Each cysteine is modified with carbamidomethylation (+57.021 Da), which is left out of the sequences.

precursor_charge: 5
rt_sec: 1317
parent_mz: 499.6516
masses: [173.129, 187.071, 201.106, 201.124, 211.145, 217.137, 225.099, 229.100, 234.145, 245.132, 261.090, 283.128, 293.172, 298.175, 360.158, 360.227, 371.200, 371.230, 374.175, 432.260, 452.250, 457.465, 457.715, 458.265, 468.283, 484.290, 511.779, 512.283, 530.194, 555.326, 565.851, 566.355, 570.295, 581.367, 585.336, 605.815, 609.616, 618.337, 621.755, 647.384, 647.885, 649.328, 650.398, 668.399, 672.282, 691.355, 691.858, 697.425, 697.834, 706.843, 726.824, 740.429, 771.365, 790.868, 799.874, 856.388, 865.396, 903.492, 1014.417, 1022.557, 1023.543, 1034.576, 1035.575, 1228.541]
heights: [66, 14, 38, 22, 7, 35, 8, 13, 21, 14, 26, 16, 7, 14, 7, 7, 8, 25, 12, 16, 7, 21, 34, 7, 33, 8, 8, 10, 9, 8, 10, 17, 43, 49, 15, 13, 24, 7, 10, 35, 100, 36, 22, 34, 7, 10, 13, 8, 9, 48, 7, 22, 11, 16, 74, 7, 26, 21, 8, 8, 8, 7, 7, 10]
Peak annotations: y(2) at 234.145, y(3) at 371.200, y(4) at 484.290, y(5) at 585.336, y(5) 2+ at 293.172, y(10) 2+ at 570.295, y(11) 2+ at 605.815, y(12) 2+ at 649.328, y(13) 2+ at 706.843, y(14) 2+ at 771.365, y(15) 2+ at 799.874, y(16) 2+ at 865.396, y(17) 3+ at 609.616, b(3) at 371.230, b(4) at 468.283, b(5) at 581.367, b(6) at 668.399, y(13)-H2O 2+ at 697.834, y(15)-H2O 2+ at 790.868, y(16)-H2O 2+ at 856.388, internal LS-CO at 173.129, internal GE at 187.071, internal PM-CO at 201.106, internal LS at 201.124, internal IP at 211.145, internal HS at 225.099, internal PM at 229.100, internal PLS at 298.175, internal PMGED at 530.194
Peptide candidates: {"KEIPLSPMGEDSAPRDADTLHSK": 0.99}
Theoretical neutral mass: 2493.2170 Da | Mass error: +1.9 ppm | Backbone bonds with an ion: 15 of 22 | Protein's organism: Homo sapiens | Stretches of unproven order: K1-I3, P14-D18, S22-K23

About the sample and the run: The sample derives from Homo sapiens. The study asks whether peptides from dietary cow's milk proteins pass into human breast milk. Breast milk from mothers drinking a cup of bovine milk daily was compared, in blinded assays, with milk from mothers on a strict dairy-free diet, using LC-MS/MS peptide identification alongside Western blot and ELISA. The sample: material: breast milk. Fragmented using HCD.